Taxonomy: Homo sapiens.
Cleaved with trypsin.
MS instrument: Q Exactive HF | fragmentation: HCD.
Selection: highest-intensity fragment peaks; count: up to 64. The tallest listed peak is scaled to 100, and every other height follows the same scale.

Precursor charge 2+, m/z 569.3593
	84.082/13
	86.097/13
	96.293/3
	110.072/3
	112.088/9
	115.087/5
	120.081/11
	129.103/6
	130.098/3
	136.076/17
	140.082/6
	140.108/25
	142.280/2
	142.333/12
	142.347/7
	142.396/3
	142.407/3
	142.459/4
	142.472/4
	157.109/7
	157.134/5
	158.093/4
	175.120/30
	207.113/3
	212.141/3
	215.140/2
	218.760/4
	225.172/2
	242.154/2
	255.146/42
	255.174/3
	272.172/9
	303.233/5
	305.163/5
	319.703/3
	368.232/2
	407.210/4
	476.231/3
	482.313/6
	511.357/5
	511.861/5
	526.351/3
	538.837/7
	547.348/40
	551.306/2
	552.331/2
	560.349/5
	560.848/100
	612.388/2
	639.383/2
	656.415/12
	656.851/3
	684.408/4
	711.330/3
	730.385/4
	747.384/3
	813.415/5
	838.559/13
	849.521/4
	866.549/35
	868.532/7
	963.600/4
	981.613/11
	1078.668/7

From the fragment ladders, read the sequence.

Precursor neutral mass is 1136.704 Da (m/z 569.3593, charge state 2+).

y ions in order from the C-terminus, measured from water plus a proton (19.018):
y1 175.120: +156.102 = R
y2 272.172: +97.052 = P
y4 482.313: +210.141 = possibly L/I + P
y6 684.408: +202.095 = possibly A + M, or C + V, or T + T
y ion 868.532: +184.124 = possibly A + L/I
y ion 981.613: +113.081 = L/I
Last y -> MH+ (whole peptide): 156.10 = R

b series, N-terminal residue first, counted from a proton (1.007):
b ion 656.415: +655.408 = a gap, left open
b ion 866.549: +210.134 = possibly L/I + P
b ion 963.600: +97.051 = P
Interval from the last b ion to the full peptide (MH+ less H2O): 156.10 = R

That gives RL[184.124][202.095][210.134]PR; these steps do not settle the rest. L stands for leucine or isoleucine, which have the same mass.

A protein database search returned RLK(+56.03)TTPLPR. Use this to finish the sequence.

The gap of 184.124 is K(+56.03), calculated 184.121.
The gap of 202.095 is TT, calculated 202.095.
The gap of 210.134 is PL, calculated 210.137.
The peptide's calculated mass is 1136.703 Da.

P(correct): 90%
Matched peaks:
mz,ion
175.120,y1
272.172,y2
482.313,y4
684.408,y6
868.532,y7
981.613,y8
656.415,b5
866.549,b7
963.600,b8
157.109,y1-H2O
158.093,y1-NH3
255.146,y2-NH3
368.232,y3-NH3
639.383,b5-NH3
319.703,b5-H2O 2+
849.521,b7-NH3
838.559,a7
560.349,precursor-H2O 2+
560.848,precursor-NH3 2+
86.097,imm L/I
112.088,imm R-NH3